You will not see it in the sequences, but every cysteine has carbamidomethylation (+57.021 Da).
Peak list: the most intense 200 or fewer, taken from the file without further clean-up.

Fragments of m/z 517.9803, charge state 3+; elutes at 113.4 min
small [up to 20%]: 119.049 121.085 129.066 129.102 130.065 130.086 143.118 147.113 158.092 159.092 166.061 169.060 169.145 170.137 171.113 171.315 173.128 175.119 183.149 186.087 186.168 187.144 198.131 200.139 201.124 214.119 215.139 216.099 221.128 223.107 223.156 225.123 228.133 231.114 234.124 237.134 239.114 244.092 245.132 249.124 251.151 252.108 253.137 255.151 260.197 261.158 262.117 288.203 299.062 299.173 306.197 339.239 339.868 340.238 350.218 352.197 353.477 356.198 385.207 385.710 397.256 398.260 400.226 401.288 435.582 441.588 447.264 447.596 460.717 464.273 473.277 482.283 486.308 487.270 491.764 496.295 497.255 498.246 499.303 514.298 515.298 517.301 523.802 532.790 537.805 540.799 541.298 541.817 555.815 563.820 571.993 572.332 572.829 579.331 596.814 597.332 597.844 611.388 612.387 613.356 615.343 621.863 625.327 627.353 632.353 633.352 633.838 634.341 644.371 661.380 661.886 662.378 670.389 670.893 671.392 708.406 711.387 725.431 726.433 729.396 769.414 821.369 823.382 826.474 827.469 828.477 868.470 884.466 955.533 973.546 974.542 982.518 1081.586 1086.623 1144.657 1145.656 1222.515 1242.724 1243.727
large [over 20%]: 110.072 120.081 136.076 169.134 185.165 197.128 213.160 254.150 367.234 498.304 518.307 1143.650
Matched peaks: 147.113 [y1 +K]; 260.197 [y2 +L]; 397.256 [y3 +H]; 498.304 [y4 +T]; 611.388 [y5 +L]; 306.197 [y5++]; 725.431 [y6 +N]; 826.474 [y7 +T]; 973.546 [y8 +F]; 1086.623 [y9 +L]; 1143.650 [y10 +G]; 572.332 [y10++]; 1242.724 [y11 +V]; 621.863 [y11++]; 670.389 [y12++ +P]; 447.264 [y12+++]; 213.160 [b2 +VL]; 129.102 [y1-H2O]; 130.086 [y1-NH3]; 708.406 [y6-NH3]; 955.533 [y8-H2O]; 563.820 [y10-NH3++]; 613.356 [y11-NH3++]; 661.380 [y12-H2O++]; 185.165 [a2]; 143.118 [int GL-CO]; 169.134 [int PV-CO]; 171.113 [int GL]; 187.144 [int LT-CO]; 197.128 [int PV]; 200.139 [int NL-CO]; 215.139 [int LT]; 216.099 [int TN]; 221.128 [int FT-CO]; 223.156 [int HL-CO]; 228.133 [int NL]; 231.114 [int FT-H2O]; 239.114 [int TH]; 249.124 [int FT]; 251.151 [int HL]; 254.150 [int PVG]; 261.158 [int LF]; 352.197 [int LTH]; 367.234 [int LPVG]; 110.072 [immonium H]; 120.081 [immonium F]; 121.085 [immonium F iso1]; 170.137 [int PV-CO iso1]; 186.168 [a2 iso1]; 198.131 [int PV iso1]; 255.151 [int PVG iso1]; 398.260 [y3 iso1]; 499.303 [y4 iso1]; 572.829 [y10++ iso1]; 612.387 [y5 iso1]; 670.893 [y12++ iso1]; 671.392 [y12++ iso2]; 726.433 [y6 iso1]; 974.542 [y8 iso1]; 1144.657 [y10 iso1]; 1145.656 [y10 iso2]; 1243.727 [y11 iso1]
Suggested sequence: VLPVGLFTNLTHLK
Confidence: 0.99
Theoretical neutral mass: 1550.9184 Da; From protein: Leucine-rich repeat-containing protein 57 (NEMVEDRAFT_v1g172905, A7SPM2); Organism: Nematostella vectensis; Measured neutral mass: 1550.919 Da; Order taken from the database: V1-L2

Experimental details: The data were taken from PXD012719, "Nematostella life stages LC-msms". Sampled organism(s): Nematostella vectensis. For digestion, trypsin was used. Instrument = Q Exactive; fragmentation = HCD.